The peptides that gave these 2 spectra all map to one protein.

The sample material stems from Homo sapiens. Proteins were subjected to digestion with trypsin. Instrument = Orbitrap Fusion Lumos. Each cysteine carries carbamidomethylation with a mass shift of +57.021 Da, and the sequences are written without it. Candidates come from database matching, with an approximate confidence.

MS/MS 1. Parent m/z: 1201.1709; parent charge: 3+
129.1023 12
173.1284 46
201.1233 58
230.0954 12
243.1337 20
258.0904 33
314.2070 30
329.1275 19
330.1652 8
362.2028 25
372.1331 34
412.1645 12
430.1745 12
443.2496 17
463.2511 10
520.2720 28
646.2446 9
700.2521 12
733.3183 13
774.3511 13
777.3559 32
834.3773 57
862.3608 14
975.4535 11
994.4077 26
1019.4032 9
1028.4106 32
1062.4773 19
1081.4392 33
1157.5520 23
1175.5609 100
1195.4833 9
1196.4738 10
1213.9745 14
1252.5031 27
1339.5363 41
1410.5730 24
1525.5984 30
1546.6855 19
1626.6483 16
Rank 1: SLLESEDCKLPCNPCATTN(deam)ASGNSCGPCGTSQK - high
Peak labels:
362.2028 y3
463.2511 y4
520.2720 y5
777.3559 y7
834.3773 y8
994.4077 y9
1081.4392 y10
1195.4833 y11
1252.5031 y12
1339.5363 y13
1410.5730 y14
1525.5984 y15
1626.6483 y16
1028.4106 y20^2+
1213.9745 y23^2+
201.1233 b2
314.2070 b3
443.2496 b4
774.3511 b7
1062.4773 b9
1175.5609 b10
1546.6855 b13
129.1023 y1-18
1019.4032 y20-18^2+
1157.5520 b10-18
173.1284 a2
230.0954 int. PC-28
243.1337 int. LE
258.0904 int. PC
329.1275 int. PCA
330.1652 int. LES
372.1331 int. PCN
430.1745 int. PCAT
700.2521 int. PCNPCA

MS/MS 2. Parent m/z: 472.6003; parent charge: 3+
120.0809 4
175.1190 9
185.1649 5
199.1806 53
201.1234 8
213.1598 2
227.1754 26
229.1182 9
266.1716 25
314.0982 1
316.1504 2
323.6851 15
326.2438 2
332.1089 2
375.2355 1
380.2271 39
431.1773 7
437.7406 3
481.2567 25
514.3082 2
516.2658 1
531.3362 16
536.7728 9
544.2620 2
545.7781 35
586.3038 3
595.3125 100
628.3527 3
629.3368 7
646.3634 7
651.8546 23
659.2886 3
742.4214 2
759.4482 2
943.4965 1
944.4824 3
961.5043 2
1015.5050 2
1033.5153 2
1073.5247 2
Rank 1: LLVESDIN(deam)SIRR - high
Peak labels:
175.1190 y1
531.3362 y4
266.1716 y4^2+
646.3634 y5
323.6851 y5^2+
759.4482 y6
380.2271 y6^2+
437.7406 y7^2+
961.5043 y8
481.2567 y8^2+
545.7781 y9^2+
595.3125 y10^2+
651.8546 y11^2+
227.1754 b2
326.2438 b3
514.3082 y4-17
628.3527 y5-18
629.3368 y5-17
742.4214 y6-17
943.4965 y8-18
944.4824 y8-17
1073.5247 y9-17
536.7728 y9-18^2+
586.3038 y10-18^2+
199.1806 a2
185.1649 int. LV-28
201.1234 int. SI
213.1598 int. LV
229.1182 int. VE
314.0982 int. ESD-18
316.1504 int. VES
332.1089 int. ESD
431.1773 int. VESD

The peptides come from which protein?
Keratin, type I cuticular Ha4 (KRT34, O76011).

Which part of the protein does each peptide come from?
LLVESDINSIRR (153-164), SLLESEDCKLPCNPCATTNASGNSCGPCGTSQK (358-390).

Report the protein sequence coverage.
The covered part amounts to 45 of 394 residues (11%).